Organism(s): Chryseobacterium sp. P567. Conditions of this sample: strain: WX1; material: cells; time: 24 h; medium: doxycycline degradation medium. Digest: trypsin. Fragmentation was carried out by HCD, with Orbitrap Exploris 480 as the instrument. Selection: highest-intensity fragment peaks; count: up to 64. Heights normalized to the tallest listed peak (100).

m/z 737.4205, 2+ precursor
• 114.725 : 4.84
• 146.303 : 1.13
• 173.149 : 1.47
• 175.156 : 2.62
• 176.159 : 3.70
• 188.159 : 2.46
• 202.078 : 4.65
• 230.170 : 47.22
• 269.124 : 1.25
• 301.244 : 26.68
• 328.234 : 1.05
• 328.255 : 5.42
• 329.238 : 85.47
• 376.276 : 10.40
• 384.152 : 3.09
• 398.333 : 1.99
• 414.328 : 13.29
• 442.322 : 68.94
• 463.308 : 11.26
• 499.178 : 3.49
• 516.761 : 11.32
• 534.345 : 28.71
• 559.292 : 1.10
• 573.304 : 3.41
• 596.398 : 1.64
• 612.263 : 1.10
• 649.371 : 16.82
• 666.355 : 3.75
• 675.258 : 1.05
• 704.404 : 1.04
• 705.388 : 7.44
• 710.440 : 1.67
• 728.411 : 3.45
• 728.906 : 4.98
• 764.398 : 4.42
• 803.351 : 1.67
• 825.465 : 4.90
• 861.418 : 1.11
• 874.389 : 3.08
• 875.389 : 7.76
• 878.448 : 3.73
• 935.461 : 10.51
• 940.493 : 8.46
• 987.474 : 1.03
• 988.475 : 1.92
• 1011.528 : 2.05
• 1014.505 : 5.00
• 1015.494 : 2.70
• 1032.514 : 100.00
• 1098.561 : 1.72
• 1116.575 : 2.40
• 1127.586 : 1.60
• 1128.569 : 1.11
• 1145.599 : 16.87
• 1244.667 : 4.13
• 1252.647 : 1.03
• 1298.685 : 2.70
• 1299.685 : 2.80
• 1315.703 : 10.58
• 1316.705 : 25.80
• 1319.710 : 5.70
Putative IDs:
#1 [TMT6plex]-VIPGNDDASK[TMT6plex] - confident, 99%
Modifications: a TMT 6/10/11-plex tag on the N-terminus and a TMT 6/10/11-plex tag on K10
Elemental formula: C58[13C]8H110N14[15N]2O21
Calculated monoisotopic mass: 1472.8241 Da
Share of listed intensity explained: 81%
Bonds covered: 9 of 9
Marked peaks:
tag ion: 230.170
int(PGN): 269.124
a1: 301.244
b1: 329.238
y1: 376.276
int(PGND): 384.152
a2: 414.328
b2: 442.322
y2: 463.308
int(PGNDD): 499.178
y8^2: 516.761
y3: 534.345
y9^2: 573.304
b4: 596.398
y4: 649.371
b5: 710.440
prec-H2O^2: 728.411
prec-NH3^2: 728.906
y5: 764.398
b6: 825.465
y6-NH3: 861.418
y6: 878.448
y7: 935.461
b7: 940.493
b8: 1011.528
y8-H2O: 1014.505
y8-NH3: 1015.494
y8: 1032.514
b9: 1098.561
y9-H2O: 1127.586
y9-NH3: 1128.569
y9: 1145.599